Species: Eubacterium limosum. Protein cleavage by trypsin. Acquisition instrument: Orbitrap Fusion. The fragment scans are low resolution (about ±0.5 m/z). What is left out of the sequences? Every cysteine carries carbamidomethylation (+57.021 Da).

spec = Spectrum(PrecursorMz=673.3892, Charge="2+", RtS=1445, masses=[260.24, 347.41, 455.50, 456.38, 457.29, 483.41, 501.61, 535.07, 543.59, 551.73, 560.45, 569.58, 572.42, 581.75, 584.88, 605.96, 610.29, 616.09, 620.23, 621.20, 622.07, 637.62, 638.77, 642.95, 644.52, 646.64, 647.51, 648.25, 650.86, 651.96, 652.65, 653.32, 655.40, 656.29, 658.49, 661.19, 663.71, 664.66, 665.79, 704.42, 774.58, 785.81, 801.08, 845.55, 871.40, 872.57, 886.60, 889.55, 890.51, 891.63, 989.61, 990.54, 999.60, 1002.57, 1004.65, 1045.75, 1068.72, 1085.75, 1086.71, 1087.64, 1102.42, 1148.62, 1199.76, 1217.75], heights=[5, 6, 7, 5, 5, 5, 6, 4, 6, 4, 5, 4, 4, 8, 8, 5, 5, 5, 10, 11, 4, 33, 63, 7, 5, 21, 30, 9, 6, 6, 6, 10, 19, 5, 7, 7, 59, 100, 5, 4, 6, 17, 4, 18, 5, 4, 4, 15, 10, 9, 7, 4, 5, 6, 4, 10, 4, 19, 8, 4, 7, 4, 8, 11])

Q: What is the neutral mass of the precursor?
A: With 1.00728 as the proton mass, (m/z − 1.00728) × 2 = 1344.764 Da.

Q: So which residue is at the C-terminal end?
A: K (lysine).

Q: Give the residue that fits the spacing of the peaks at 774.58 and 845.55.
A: Delta = 70.97; match: alanine (A) (residue mass 71.04).

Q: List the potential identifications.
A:
1) KGDSLAVSQISLK, 99%

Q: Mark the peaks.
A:
parent-H2O++: 664.66
y8: 845.55
y12: 1217.75
y10: 1045.75
b7-H2O: 653.32
y6-NH3: 658.49
y3: 347.41
y7: 774.58
b10: 999.60
b5-H2O: 483.41
y2: 260.24
b9: 886.60
b11-H2O: 1068.72
b6: 572.42